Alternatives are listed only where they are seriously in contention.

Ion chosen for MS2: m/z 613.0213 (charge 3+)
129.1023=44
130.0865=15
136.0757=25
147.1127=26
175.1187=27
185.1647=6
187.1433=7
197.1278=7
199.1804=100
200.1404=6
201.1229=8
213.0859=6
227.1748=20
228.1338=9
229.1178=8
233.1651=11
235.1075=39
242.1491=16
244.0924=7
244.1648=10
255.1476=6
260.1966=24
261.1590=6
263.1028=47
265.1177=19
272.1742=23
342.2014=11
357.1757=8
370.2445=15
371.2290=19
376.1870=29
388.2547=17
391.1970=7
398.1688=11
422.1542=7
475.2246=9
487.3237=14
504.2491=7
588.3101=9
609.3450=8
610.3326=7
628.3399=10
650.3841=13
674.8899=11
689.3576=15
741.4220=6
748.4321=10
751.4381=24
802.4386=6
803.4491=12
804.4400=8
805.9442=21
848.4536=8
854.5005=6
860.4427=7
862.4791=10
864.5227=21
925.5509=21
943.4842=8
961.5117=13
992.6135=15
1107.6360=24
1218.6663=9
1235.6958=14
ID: IIDFLQDKLTYVQLK (99%)
Mods: none
Molecular formula: C87H141N19O24
Matched intensity: 74%
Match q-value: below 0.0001
Protein: ADF-H domain-containing protein (DPMN_129831, A0A9D4K0W8)
Organism: Dreissena polymorpha
Residues whose order the peaks leave open: none
Peak annotations:
147.11 → y1
260.20 → y2
388.25 → y3
487.32 → y4
244.16 → y4(2+)
650.38 → y5
751.44 → y6
864.52 → y7
992.61 → y8
1107.64 → y9
1235.70 → y10
674.89 → y11(2+)
748.43 → y12(2+)
805.94 → y13(2+)
862.48 → y14(2+)
227.17 → b2
342.20 → b3
129.10 → y1-18
130.09 → y1-17
370.24 → y3-18
371.23 → y3-17
1218.67 → y10-17
609.35 → y10-18(2+)
199.18 → a2
200.14 → VQ-28 internal
201.12 → ID-28 internal
228.13 → VQ internal
229.12 → ID internal
233.17 → FL-28 internal
235.11 → DF-28 internal
242.15 → LQ internal
244.09 → QD internal
261.16 → FL internal
263.10 → DF internal
265.12 → TY internal
357.18 → LQD internal
376.19 → IDF internal
391.20 → YVQ internal
136.08 → Imm-Y

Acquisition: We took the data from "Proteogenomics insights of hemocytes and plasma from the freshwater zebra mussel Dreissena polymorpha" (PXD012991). The sample derives from Dreissena polymorpha. Proteins were subjected to digestion with trypsin. Run on Q Exactive.